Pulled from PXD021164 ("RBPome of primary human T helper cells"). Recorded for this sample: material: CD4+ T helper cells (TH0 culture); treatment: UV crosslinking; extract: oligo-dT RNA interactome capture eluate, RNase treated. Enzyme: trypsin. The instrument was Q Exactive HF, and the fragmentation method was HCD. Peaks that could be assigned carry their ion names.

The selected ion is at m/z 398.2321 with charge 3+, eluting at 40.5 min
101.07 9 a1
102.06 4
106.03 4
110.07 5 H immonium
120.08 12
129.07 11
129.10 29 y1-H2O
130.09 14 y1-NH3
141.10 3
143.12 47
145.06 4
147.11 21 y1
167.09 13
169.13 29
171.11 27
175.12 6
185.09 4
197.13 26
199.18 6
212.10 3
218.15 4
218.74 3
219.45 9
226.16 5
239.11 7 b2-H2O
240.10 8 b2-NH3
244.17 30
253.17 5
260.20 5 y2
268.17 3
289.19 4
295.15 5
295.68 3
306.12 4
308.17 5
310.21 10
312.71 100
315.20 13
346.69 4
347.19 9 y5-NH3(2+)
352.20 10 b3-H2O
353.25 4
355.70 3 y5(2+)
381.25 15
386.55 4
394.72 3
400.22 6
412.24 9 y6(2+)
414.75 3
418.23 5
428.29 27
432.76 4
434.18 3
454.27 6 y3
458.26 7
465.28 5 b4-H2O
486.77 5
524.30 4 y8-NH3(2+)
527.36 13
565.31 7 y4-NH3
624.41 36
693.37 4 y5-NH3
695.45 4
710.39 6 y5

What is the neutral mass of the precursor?
1191.674 Da. Working: subtract the proton mass 1.00728 from the m/z, then multiply by 3.

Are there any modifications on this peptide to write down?
The answer is yes: carbamidomethylation on H7.

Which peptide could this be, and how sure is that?
QQLLQQH(cam)IK 90%